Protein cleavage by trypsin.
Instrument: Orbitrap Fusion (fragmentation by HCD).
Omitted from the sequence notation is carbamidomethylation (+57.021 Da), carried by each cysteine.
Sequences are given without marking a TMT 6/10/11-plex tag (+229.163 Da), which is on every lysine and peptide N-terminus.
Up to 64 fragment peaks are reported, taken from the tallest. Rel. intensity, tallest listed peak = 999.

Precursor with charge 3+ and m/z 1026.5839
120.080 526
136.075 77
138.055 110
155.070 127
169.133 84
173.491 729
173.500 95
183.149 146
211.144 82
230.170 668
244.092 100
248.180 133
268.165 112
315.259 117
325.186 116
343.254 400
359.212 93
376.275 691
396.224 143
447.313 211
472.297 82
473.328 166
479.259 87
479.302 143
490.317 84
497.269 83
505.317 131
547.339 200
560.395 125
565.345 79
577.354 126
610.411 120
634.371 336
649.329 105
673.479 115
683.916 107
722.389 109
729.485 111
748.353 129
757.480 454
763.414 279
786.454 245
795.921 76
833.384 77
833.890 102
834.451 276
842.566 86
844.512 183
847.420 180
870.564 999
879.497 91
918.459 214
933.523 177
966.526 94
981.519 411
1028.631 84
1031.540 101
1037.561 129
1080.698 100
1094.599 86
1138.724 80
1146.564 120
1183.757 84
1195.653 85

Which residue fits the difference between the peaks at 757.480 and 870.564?
The gap comes to 113.084. The residue that fits is leucine or isoleucine (L/I), residue mass 113.084.

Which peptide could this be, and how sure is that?
IPIGFIPLGQTSTLSQTLFAESGNK, 99%

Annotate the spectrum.
- b6, 870.564
- y1, 376.275
- whole tag, 230.170
- imm F, 120.080
- b5, 757.480
- y7, 981.519
- b1, 343.254
- y4, 634.371
- y5, 763.414
- y6, 834.451
- y3, 547.339
- int(PI-CO), 183.149
- int(PLGQ), 396.224
- b4, 610.411
- a1, 315.259
- int(PIG), 268.165
- a5, 729.485
- b8, 1080.698
- a6, 842.566
- y8, 1094.599
- y9, 1195.653
- y2, 490.317
- int(PLGQT), 497.269
- int(PI), 211.144